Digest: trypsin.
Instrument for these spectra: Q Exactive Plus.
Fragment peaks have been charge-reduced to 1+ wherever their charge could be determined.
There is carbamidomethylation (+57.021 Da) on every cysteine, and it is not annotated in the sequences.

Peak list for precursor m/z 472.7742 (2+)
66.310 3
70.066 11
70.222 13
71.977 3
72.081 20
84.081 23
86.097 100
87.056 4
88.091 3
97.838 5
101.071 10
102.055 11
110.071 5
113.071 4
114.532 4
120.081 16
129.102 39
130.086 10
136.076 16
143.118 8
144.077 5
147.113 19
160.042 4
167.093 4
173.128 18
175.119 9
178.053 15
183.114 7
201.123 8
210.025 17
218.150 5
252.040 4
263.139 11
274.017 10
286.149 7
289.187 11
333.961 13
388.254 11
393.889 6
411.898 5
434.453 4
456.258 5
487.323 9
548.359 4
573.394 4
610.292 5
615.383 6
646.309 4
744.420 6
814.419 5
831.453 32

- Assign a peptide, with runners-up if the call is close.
  LSEQVVAAK
P(correct): 99%
Competing matches: none

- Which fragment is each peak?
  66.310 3 unknown
70.066 11 unknown
70.222 13 unknown
71.977 3 unknown
72.081 20 imm(V)
84.081 23 imm(K-NH3)
86.097 100 imm(L/I)
87.056 4 unknown
88.091 3 unknown
97.838 5 unknown
101.071 10 imm(Q)
102.055 11 imm(E)
110.071 5 unknown
113.071 4 unknown
114.532 4 unknown
120.081 16 unknown
129.102 39 y1-H2O
130.086 10 y1-NH3
136.076 16 unknown
143.118 8 unknown
144.077 5 unknown
147.113 19 y1
160.042 4 unknown
167.093 4 unknown
173.128 18 a2
175.119 9 unknown
178.053 15 unknown
183.114 7 b2-H2O
201.123 8 b2
210.025 17 unknown
218.150 5 y2
252.040 4 unknown
263.139 11 unknown
274.017 10 unknown
286.149 7 unknown
289.187 11 y3
333.961 13 unknown
388.254 11 y4
393.889 6 unknown
411.898 5 unknown
434.453 4 unknown
456.258 5 unknown
487.323 9 y5
548.359 4 unknown
573.394 4 unknown
610.292 5 unknown
615.383 6 y6
646.309 4 unknown
744.420 6 y7
814.419 5 y8-NH3
831.453 32 y8

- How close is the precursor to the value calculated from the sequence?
  Compared with the calculated m/z (472.7742), the error amounts to 0.0 ppm.

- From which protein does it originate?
  Trigger factor (SAMN05444388_101211, A0A1M5G1I2), residues 404 to 412.